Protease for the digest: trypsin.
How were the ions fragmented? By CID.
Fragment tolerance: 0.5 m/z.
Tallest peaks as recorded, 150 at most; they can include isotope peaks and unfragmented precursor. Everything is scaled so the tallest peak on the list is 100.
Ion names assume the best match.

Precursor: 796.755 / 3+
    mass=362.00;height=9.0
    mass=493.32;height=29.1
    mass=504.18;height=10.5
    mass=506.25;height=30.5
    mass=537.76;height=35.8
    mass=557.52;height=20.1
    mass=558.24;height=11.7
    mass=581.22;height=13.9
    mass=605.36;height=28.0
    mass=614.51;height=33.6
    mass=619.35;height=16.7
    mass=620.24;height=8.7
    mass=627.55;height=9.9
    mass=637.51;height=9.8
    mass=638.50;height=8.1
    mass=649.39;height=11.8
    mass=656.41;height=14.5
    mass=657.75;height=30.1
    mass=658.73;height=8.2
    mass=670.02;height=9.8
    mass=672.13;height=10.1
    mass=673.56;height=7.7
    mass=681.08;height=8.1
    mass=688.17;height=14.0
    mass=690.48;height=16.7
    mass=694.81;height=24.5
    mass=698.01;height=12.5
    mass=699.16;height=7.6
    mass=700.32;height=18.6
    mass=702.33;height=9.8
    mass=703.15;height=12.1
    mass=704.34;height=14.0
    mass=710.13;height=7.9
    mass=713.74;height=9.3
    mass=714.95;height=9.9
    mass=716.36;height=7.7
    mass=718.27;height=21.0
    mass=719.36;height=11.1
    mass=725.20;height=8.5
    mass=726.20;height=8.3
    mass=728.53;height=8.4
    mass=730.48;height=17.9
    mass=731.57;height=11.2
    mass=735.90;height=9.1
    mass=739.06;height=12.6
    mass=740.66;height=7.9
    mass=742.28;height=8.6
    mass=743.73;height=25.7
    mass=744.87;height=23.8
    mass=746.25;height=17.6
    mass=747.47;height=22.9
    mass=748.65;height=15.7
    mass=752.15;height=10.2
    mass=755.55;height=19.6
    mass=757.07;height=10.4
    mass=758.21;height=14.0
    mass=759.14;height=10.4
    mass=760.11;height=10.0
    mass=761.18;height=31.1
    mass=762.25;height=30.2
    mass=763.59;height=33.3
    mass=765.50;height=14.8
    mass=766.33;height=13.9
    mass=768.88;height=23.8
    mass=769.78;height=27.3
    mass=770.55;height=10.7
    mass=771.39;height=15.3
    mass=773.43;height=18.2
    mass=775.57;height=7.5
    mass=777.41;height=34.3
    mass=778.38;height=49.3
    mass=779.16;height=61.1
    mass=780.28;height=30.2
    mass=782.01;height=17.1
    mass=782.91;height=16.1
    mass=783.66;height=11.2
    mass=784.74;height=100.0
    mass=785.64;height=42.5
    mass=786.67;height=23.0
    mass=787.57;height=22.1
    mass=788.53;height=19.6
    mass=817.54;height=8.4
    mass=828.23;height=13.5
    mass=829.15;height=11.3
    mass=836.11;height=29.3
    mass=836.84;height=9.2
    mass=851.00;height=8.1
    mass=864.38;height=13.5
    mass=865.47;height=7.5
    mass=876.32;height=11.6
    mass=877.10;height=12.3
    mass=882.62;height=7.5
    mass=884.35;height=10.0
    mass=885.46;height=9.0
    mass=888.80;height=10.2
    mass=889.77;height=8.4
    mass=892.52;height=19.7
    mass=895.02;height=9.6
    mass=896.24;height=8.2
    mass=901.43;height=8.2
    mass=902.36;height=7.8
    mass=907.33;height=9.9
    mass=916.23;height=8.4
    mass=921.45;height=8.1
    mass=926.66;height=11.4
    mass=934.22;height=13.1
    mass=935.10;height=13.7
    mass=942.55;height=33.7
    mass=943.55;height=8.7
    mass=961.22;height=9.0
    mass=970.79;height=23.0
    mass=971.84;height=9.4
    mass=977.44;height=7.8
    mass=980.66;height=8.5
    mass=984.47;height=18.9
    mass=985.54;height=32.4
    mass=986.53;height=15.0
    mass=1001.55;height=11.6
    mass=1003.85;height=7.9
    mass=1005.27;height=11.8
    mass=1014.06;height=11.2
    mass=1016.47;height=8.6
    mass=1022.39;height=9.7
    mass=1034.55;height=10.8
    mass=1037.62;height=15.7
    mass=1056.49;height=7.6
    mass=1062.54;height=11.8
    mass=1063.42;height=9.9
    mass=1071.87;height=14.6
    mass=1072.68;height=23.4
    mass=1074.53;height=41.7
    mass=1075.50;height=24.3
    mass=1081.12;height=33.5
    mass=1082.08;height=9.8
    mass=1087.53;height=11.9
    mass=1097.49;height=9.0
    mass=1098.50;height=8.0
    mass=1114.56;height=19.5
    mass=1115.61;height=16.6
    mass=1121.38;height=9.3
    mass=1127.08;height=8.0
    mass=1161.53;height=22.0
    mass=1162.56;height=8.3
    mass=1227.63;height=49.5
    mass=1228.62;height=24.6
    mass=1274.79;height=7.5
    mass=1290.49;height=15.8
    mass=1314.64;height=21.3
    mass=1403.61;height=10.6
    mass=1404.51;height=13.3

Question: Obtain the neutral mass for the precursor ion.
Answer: 2387.243 Da, the result of (m/z minus 1.00728) times 3.

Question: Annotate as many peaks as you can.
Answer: {"1227.63": "b11", "1074.53": "y12", "537.76": "y12^2+", "777.41": "y9", "614.51": "b11^2+", "1081.12": "y22^2+", "506.25": "y6", "657.75": "b12^2+", "1228.62": "b11 iso1", "1075.50": "y12 iso1", "970.79": "b19^2+", "1161.53": "y13", "1314.64": "b12", "1114.56": "b10", "690.48": "y8", "619.35": "y7", "1115.61": "b10 iso1", "1037.62": "y21^2+", "864.38": "y10", "1001.55": "b9", "1014.06": "b20^2+", "620.24": "y7 iso1", "1162.56": "y13 iso1", "977.44": "y11", "1056.49": "y12-H2O", "1274.79": "y14", "865.47": "y10 iso1"}

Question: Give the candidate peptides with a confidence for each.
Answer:
#1 NLSLEDSELLLSPISSALGSGSAK (very high)

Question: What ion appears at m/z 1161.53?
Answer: For m/z 1161.53, the assignment is y13: the last 13 residues (SPISSALGSGSAK), charge 1+.

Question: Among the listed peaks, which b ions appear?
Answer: b9, b10, b11, b12, b19 and b20.